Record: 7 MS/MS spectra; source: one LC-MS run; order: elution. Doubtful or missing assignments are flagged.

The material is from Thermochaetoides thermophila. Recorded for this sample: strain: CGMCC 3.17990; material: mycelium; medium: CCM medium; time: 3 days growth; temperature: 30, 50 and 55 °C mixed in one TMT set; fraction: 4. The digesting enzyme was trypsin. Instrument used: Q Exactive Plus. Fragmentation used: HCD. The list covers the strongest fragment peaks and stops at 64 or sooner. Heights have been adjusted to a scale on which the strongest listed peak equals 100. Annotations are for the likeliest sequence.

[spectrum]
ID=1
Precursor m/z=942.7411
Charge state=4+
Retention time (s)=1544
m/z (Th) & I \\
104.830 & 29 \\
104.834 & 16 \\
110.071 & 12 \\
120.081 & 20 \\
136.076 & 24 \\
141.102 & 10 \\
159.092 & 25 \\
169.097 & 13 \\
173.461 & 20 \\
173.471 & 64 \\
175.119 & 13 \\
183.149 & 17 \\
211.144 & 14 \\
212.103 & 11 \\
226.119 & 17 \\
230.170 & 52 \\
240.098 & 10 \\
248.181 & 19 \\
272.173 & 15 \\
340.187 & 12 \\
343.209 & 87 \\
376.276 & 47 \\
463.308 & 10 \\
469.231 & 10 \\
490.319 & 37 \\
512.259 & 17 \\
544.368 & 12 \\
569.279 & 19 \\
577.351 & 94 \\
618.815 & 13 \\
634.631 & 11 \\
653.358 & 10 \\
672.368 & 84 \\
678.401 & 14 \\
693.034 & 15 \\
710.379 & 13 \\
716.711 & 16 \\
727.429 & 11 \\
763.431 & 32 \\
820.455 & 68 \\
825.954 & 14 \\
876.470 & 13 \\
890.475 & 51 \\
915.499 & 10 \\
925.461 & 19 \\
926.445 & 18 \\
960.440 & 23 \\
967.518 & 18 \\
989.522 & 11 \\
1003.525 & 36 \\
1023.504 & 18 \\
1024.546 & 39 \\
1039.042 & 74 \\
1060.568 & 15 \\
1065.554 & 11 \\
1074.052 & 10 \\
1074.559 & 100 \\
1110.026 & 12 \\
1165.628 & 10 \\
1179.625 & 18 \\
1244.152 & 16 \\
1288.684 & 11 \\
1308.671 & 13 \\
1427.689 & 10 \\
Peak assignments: [(376.276, "y1 +K[TMT6plex]"), (490.319, "y2 +N"), (577.351, "y3 +S"), (763.431, "y4 +W"), (820.455, "y5 +G"), (967.518, "y6 +F"), (1024.546, "y7 +G"), (653.358, "b4"), (710.379, "b5 +G"), (1023.504, "b8 +PTD"), (512.259, "b8^2+"), (569.279, "b9^2+ +N"), (618.815, "b10^2+ +V"), (825.954, "b12^2+ +GK[TMT6plex]"), (890.475, "b13^2+ +E"), (1003.525, "b15^2+ +PE"), (1039.042, "b16^2+ +A"), (693.034, "b16^3+"), (1074.559, "b17^2+ +A"), (716.711, "b17^3+"), (1179.625, "b19^2+ +PI"), (1244.152, "b20^2+ +E"), (1308.671, "b21^2+ +E"), (1065.554, "b17-H2O^2+"), (141.102, "internal AP-CO"), (169.097, "internal AP"), (183.149, "internal PI-CO"), (211.144, "internal PI"), (226.119, "internal AGP"), (340.187, "internal PIE"), (469.231, "internal PIEE"), (110.071, "immonium H"), (120.081, "immonium F"), (159.092, "immonium W"), (230.170, "tag ion")]
Peptide candidates:
#1 [TMT6plex]-TH[Carbamidomethyl]GAGPTDNVGK[TMT6plex]EPEAAPIEEQGFGWSNK[TMT6plex] (prob. 0.70)
Precursor neutral mass: 3766.935 Da

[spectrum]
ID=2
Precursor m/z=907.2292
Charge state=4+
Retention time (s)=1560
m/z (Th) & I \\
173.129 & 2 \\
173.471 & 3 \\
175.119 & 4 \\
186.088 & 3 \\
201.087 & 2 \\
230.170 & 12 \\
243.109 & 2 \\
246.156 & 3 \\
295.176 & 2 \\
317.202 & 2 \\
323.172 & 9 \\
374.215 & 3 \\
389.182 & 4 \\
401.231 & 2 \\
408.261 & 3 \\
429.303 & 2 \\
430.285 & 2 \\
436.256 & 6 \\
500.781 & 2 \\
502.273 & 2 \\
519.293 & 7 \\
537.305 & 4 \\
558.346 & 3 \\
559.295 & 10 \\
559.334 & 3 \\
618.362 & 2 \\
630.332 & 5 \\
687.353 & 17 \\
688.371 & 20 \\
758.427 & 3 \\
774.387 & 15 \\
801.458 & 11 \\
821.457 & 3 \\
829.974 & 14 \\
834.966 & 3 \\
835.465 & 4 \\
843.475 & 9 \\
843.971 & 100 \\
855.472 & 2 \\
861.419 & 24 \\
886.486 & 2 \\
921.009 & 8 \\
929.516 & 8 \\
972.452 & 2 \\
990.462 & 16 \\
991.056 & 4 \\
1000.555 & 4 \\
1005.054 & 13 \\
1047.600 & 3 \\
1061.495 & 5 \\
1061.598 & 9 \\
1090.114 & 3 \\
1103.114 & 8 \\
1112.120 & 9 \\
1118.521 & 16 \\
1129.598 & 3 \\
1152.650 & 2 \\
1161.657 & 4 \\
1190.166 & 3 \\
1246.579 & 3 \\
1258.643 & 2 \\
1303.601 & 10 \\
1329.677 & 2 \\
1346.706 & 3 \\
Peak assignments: [(175.119, "y1 +R"), (246.156, "y2 +A"), (374.215, "y3 +Q"), (502.273, "y4 +Q"), (559.295, "y5 +G"), (630.332, "y6 +A"), (687.353, "y7 +G"), (774.387, "y8 +S"), (861.419, "y9 +S"), (990.462, "y10 +E"), (1061.495, "y11 +A"), (1118.521, "y12 +G"), (1246.579, "y13 +Q"), (1303.601, "y14 +G"), (317.202, "b1 +[TMT6plex]-S"), (430.285, "b2 +L"), (559.334, "b3 +E"), (688.371, "b4 +E"), (801.458, "b5 +I"), (929.516, "b6 +Q"), (1000.555, "b7 +A"), (1129.598, "b8 +E"), (1258.643, "b9 +E"), (1329.677, "b10 +A"), (843.971, "b11^2+ +K[TMT6plex]"), (921.009, "b13^2+ +PG"), (1005.054, "b15^2+ +PA"), (1061.598, "b16^2+ +I"), (1112.120, "b17^2+ +T"), (1161.657, "b18^2+ +V"), (1190.166, "b19^2+ +G"), (972.452, "y10-H2O"), (834.966, "b11-H2O^2+"), (835.465, "b11-NH3^2+"), (1103.114, "b17-H2O^2+"), (1152.650, "b18-H2O^2+"), (186.088, "internal GQ"), (201.087, "internal AE"), (243.109, "internal GQG"), (323.172, "internal PGPA"), (429.303, "internal AK[TMT6plex]"), (436.256, "internal PGPAI"), (537.305, "internal PGPAIT"), (558.346, "internal EAK[TMT6plex]"), (230.170, "tag ion")]
Peptide candidates:
#1 [TMT6plex]-SLEEIQAEEAK[TMT6plex]PGPAITVGQGAESSGAGQQAR with an M+1 precursor (prob. 0.99)
PTMs: a TMT 6/10/11-plex tag on the N-terminus and a TMT 6/10/11-plex tag on K11
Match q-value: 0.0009
Precursor neutral mass: 3624.888 Da (M+1 peak)

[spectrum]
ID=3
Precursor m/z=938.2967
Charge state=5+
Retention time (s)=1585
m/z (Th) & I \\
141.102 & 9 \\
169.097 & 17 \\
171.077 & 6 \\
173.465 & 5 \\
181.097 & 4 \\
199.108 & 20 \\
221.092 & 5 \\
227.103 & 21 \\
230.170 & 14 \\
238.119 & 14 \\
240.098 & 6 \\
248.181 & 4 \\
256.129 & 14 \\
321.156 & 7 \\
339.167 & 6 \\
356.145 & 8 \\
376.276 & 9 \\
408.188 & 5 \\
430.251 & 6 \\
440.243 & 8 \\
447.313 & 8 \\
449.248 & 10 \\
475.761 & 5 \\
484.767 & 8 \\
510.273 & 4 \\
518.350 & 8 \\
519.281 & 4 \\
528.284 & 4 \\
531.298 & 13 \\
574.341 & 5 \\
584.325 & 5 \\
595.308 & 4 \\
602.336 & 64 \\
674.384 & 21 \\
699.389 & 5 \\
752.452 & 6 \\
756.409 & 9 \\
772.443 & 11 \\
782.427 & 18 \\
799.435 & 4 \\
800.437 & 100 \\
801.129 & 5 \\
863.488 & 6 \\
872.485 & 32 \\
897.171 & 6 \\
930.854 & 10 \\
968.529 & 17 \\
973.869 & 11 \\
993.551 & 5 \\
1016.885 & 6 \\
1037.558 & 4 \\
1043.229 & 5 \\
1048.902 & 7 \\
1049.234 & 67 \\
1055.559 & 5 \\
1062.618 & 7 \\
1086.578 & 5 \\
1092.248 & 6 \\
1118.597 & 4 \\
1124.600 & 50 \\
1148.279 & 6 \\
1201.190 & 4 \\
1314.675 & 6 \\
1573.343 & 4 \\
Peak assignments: [(376.276, "y1 +K[TMT6plex]"), (447.313, "y2 +A"), (518.350, "y3 +A"), (752.452, "y5 +SF"), (1062.618, "y8 +PNV"), (674.384, "y10^2+ +RE"), (872.485, "y14^2+"), (993.551, "y16^2+ +LE"), (863.488, "y20^3+"), (897.171, "y21^3+ +T"), (930.854, "y22^3+ +T"), (973.869, "y23^3+ +E"), (1016.885, "y24^3+ +E"), (1573.343, "y25^2+ +P"), (1049.234, "y25^3+"), (1092.248, "y26^3+ +E"), (1124.600, "y27^3+ +P"), (1148.279, "y28^3+ +A"), (430.251, "b2 +[TMT6plex]-AE"), (531.298, "b3 +T"), (602.336, "b4 +A"), (699.389, "b5 +P"), (800.437, "b6 +T"), (968.529, "b8 +PA"), (1055.559, "b9 +S"), (1314.675, "b12 +TSA"), (584.325, "b4-H2O"), (782.427, "b6-H2O"), (1037.558, "b9-H2O"), (574.341, "a4"), (772.443, "a6"), (141.102, "internal AP-CO"), (169.097, "internal AP"), (181.097, "internal PT-H2O"), (199.108, "internal PT"), (227.103, "internal PE"), (238.119, "internal PAS-H2O"), (256.129, "internal PAS"), (356.145, "internal EPE"), (230.170, "tag ion")]
Peptide candidates:
#1 [TMT6plex]-AETAPTPASTSAPEPEETTSTGK[TMT6plex]LEPALDREPNVSFAAK[TMT6plex] with an M+2 precursor (prob. 0.99)
PTMs: a TMT 6/10/11-plex tag on the N-terminus, a TMT 6/10/11-plex tag on K23 and a TMT 6/10/11-plex tag on K39
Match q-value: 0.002
Precursor neutral mass: 4686.447 Da (M+2 peak)

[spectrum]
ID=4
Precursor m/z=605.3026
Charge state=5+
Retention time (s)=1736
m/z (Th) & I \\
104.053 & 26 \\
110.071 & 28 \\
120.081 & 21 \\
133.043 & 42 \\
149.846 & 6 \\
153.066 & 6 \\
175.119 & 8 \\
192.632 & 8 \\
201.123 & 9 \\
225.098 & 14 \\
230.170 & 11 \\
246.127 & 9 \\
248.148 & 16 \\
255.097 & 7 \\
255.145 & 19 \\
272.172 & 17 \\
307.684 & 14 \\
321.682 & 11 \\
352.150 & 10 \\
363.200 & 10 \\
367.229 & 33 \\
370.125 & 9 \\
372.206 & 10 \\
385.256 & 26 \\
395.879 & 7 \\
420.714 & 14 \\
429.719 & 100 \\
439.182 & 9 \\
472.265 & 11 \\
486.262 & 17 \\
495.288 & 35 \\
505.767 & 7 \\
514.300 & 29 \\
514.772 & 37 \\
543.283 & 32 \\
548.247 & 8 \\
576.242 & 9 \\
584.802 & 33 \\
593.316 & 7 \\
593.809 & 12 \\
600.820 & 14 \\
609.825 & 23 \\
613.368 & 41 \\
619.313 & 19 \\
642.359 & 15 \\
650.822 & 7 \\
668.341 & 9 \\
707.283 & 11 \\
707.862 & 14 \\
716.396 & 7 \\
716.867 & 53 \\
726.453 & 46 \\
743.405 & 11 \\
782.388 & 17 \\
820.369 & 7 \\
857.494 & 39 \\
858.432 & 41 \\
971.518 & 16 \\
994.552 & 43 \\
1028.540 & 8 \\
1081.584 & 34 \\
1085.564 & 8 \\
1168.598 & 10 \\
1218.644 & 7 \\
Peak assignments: [(175.119, "y1 +R"), (272.172, "y2 +P"), (385.256, "y3 +L"), (514.300, "y4 +E"), (613.368, "y5 +V"), (726.453, "y6 +L"), (857.494, "y7 +M"), (994.552, "y8 +H"), (1081.584, "y9 +S"), (1218.644, "y10 +H"), (609.825, "y10^2+"), (367.229, "b1 +[TMT6plex]-H"), (495.288, "b2 +Q"), (248.148, "b2^2+"), (642.359, "b3 +F"), (321.682, "b3^2+"), (743.405, "b4 +T"), (372.206, "b4^2+"), (858.432, "b5 +D"), (429.719, "b5^2+"), (971.518, "b6 +L"), (486.262, "b6^2+"), (1028.540, "b7 +G"), (514.772, "b7^2+"), (1085.564, "b8 +G"), (543.283, "b8^2+"), (593.809, "b9^2+ +T"), (255.145, "y2-NH3"), (600.820, "y10-H2O^2+"), (363.200, "b4-H2O^2+"), (420.714, "b5-H2O^2+"), (505.767, "b7-H2O^2+"), (1168.598, "b9-H2O"), (584.802, "b9-H2O^2+"), (225.098, "internal HS"), (104.053, "immonium M"), (110.071, "immonium H"), (120.081, "immonium F"), (133.043, "immonium C(cam)"), (230.170, "tag ion")]
Peptide candidates:
#1 [TMT6plex]-HQFTDLGGTC[Carbamidomethyl]LMPN[Deamidated]HSHMLVELPR with an M+2 precursor (prob. 0.65)
#2 [TMT6plex]-HQFTDLGGTC[Carbamidomethyl]LMPNHSHMLVELPR with an M+3 precursor (prob. 0.25)
Either deamidation, or the instrument picked a heavier isotope.
Precursor neutral mass: 3021.477 Da (M+2 peak)

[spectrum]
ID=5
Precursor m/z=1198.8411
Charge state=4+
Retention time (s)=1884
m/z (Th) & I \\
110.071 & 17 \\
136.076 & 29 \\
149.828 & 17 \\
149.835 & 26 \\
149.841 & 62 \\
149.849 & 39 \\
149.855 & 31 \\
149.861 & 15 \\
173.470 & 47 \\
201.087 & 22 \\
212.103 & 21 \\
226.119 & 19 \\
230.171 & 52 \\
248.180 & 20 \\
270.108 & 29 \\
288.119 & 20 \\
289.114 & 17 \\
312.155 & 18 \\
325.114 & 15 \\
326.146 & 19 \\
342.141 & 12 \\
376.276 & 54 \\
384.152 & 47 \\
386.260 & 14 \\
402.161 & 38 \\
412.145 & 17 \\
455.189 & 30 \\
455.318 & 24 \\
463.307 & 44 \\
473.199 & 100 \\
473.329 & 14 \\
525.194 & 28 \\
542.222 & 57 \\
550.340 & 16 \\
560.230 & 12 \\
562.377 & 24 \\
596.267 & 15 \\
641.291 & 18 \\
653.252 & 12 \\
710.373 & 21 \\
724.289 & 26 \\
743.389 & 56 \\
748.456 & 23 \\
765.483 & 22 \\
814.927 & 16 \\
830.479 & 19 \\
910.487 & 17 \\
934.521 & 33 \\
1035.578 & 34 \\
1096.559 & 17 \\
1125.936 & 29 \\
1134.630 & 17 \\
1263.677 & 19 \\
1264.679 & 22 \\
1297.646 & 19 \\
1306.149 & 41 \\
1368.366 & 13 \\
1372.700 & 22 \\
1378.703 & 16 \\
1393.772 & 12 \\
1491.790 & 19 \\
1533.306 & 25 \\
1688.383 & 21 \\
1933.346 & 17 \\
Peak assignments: [(376.276, "y1 +K[TMT6plex]"), (463.307, "y2 +S"), (550.340, "y3 +S"), (710.373, "y4 +C[Carbamidomethyl]"), (910.487, "y6 +SL"), (743.389, "b4"), (1096.559, "b7 +PQQ"), (110.071, "immonium H"), (230.171, "tag ion")]
Peptide candidates:
#1 [TMT6plex]-EQQQPQQPVDVPGLLPSSHWASIPVENEDDDTDSLC[Carbamidomethyl]SSK[TMT6plex] with an M+1 precursor (prob. 0.55)
#2 [TMT6plex]-EQQQPQQPVDVPGLLPSSHWASIPVEN[Deamidated]EDDDTDSLC[Carbamidomethyl]SSK[TMT6plex] (prob. 0.05)
Either deamidation, or the instrument picked a heavier isotope.
Precursor neutral mass: 4791.335 Da (M+1 peak)

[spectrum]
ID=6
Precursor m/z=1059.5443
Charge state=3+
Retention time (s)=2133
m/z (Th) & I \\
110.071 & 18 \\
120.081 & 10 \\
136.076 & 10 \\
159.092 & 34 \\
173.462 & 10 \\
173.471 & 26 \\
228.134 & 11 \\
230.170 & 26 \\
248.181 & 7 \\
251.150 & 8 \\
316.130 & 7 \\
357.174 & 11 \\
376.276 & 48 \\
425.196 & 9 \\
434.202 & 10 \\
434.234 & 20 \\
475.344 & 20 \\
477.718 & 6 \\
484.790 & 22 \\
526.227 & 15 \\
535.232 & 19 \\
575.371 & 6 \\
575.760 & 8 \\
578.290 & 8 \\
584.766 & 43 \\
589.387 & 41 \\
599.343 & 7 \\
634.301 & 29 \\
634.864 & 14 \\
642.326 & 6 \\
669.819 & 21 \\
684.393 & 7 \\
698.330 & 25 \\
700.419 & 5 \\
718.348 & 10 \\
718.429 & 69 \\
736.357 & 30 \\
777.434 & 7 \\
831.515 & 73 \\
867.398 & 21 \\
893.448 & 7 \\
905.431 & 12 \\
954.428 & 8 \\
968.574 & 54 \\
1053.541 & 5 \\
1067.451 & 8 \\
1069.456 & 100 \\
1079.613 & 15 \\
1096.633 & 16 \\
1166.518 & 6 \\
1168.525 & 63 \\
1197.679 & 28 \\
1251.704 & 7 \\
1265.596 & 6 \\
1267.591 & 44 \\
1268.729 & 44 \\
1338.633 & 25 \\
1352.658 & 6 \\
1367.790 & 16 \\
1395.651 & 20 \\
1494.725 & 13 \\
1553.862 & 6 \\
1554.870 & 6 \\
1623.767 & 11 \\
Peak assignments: [(376.276, "y1 +K[TMT6plex]"), (475.344, "y2 +V"), (589.387, "y3 +N"), (718.429, "y4 +E"), (831.515, "y5 +L"), (968.574, "y6 +H"), (484.790, "y6^2+"), (1096.633, "y7 +Q"), (1197.679, "y8 +T"), (599.343, "y8^2+"), (634.864, "y9^2+ +A"), (1367.790, "y10 +V"), (684.393, "y10^2+"), (1553.862, "y11 +W"), (777.434, "y11^2+"), (1067.451, "b9"), (1166.518, "b10 +V"), (1265.596, "b11 +V"), (700.419, "y4-H2O"), (1079.613, "y7-NH3"), (228.134, "internal VAG"), (251.150, "internal HL"), (316.130, "internal EW"), (357.174, "internal LEN"), (110.071, "immonium H"), (159.092, "immonium W"), (230.170, "tag ion"), (1554.870, "y11 iso1")]
Peptide candidates:
#1 [TMT6plex]-SN[Deamidated]GSGTMSDVVAGVEWVATQHLENVK[TMT6plex] with an M+2 precursor (prob. 0.90)
PTMs: a TMT 6/10/11-plex tag on the N-terminus, deamidation on N2 and a TMT 6/10/11-plex tag on K26
Precursor neutral mass: 3175.611 Da (M+2 peak)

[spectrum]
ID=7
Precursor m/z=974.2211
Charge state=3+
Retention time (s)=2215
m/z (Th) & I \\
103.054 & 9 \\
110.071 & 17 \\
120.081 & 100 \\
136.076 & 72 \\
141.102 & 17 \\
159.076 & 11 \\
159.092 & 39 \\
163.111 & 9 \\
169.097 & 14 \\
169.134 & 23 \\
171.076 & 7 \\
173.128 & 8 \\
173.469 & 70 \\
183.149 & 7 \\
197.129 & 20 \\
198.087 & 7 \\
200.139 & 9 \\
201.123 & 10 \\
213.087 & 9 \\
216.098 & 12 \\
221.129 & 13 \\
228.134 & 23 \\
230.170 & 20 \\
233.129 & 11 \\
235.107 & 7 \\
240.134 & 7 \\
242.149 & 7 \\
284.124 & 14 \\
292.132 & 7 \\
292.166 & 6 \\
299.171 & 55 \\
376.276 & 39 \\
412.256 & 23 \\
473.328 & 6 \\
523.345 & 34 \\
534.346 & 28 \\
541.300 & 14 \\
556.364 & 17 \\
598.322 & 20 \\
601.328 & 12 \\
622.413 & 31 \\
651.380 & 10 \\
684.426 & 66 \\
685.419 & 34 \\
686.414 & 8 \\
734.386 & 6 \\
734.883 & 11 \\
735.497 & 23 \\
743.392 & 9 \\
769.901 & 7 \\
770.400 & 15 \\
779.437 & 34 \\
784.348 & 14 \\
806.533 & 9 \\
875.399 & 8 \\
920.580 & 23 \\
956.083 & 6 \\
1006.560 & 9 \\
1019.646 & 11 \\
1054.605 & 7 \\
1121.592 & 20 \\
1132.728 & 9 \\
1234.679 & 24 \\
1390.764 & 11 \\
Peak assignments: [(376.276, "y1 +K[TMT6plex]"), (523.345, "y2 +F"), (622.413, "y3 +V"), (735.497, "y4 +I"), (806.533, "y5 +A"), (920.580, "y6 +N"), (1019.646, "y7 +V"), (1132.728, "y8 +L"), (556.364, "b3 +[TMT6plex]-NVL"), (684.426, "b4 +Q"), (1054.605, "b8"), (299.171, "internal NAI"), (120.081, "immonium F"), (230.170, "tag ion")]
Peptide candidates:
#1 [TMT6plex]-NVLQPSSVDSQTAMVLVNAIVFK[TMT6plex] with an M+2 precursor (prob. 0.99)
PTMs: a TMT 6/10/11-plex tag on the N-terminus and a TMT 6/10/11-plex tag on K23
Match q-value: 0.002
Precursor neutral mass: 2919.641 Da (M+2 peak)